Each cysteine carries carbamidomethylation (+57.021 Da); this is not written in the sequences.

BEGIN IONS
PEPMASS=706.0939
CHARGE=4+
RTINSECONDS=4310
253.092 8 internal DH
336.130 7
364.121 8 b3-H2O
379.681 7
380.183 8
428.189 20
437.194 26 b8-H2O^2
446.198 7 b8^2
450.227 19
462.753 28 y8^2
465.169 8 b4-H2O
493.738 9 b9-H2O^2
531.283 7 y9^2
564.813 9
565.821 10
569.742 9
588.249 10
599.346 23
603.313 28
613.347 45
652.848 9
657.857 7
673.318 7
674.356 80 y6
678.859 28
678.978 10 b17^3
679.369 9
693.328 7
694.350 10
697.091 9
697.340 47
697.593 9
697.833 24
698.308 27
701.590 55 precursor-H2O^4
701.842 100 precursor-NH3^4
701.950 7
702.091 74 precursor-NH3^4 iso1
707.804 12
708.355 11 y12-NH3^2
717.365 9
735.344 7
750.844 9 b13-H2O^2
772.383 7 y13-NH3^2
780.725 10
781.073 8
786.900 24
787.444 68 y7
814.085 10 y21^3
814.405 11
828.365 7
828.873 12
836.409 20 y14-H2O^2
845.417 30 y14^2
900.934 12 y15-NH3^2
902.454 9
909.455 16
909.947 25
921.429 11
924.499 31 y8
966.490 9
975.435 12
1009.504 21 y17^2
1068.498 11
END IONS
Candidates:
1. EDHTLAHSLQEQEIEHHLASNVQR (probable, 90%)
Mods: none | Calculated monoisotopic mass: 2820.3539 Da | Precursor mass error: -2.6 ppm | Share of listed intensity explained: 52% | Bond coverage: 8 of 23

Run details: The analysed material came from Homo sapiens. The sample: strain: K562; treatment: none (nuclear proteome); extract: nuclear extract, FASP digest; method: label-free, SAX fractionation; fraction: SAX pH 5. The experiment used HCD for fragmentation.